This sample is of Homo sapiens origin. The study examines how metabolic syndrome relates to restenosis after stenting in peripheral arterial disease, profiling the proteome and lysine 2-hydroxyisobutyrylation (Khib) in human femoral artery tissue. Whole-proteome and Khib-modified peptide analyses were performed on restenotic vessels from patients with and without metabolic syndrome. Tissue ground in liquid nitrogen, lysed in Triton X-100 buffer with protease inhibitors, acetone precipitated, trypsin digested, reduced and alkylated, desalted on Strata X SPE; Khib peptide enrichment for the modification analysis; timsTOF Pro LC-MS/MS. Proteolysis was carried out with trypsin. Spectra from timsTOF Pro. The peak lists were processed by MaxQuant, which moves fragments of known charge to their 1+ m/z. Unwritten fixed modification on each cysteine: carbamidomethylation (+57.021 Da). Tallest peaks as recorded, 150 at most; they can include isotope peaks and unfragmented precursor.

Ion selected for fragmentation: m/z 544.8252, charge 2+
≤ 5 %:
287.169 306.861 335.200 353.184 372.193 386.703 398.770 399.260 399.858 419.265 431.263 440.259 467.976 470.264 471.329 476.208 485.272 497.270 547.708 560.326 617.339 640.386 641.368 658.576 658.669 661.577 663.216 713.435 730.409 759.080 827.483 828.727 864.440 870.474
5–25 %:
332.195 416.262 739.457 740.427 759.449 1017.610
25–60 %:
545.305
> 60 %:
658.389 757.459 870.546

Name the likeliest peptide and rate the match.
1) AFLVLEQLR: 0.99

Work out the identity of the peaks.
332.195: b3
416.262: y3
431.263: b4
470.264: internal VLEQ
640.386: y5-H2O
641.368: y5-NH3
658.389: y5
739.457: y6-H2O
740.427: y6-NH3
757.459: y6
870.546: y7
1017.610: y8

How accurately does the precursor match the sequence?
Theory gives m/z 544.8268; the error is then -2.9 ppm.